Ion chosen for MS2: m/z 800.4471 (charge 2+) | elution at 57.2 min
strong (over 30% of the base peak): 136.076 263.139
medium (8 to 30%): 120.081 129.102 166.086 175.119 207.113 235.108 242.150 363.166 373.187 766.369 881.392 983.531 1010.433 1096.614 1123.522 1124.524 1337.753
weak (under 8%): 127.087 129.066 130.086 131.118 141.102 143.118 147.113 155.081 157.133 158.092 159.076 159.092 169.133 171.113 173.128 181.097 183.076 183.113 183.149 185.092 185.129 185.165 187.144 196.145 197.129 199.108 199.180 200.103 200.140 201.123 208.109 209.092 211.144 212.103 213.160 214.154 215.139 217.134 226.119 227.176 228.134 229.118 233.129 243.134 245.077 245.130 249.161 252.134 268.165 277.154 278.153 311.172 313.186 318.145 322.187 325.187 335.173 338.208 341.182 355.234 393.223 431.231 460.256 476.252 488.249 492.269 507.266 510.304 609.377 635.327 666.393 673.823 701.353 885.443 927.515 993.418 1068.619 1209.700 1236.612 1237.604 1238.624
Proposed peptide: KGPNIVGPYGILQPF [very high, 99%]
Modified residues: none
Calculated mass: 1598.8821 Da
Bond coverage: 8 of 14
Order taken from the database: K1-I5, P8-G10
Assignments: 120.081 (imm(F)) | 136.076 (imm(Y)) | 166.086 (y1) | 245.130 (y2-H2O) | 263.139 (y2) | 318.145 (int GPY) | 325.187 (b7-NH3++) | 355.234 (int ILQ) | 373.187 (y3-H2O) | 431.231 (int PYGI) | 492.269 (b10++) | 510.304 (b5) | 609.377 (b6) | 666.393 (b7) | 983.531 (b10) | 1068.619 (a11) | 1096.614 (b11) | 1209.700 (b12) | 1337.753 (b13)

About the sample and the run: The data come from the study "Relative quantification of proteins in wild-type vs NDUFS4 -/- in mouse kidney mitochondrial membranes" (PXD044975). Source species: Mus musculus. Experimental condition: material: kidney mitochondrial membranes; genotype: wild type; health: healthy; time: age 4-5 weeks. enzyme=trypsin. Peptides were fragmented with HCD and the spectra were recorded on Q Exactive HF.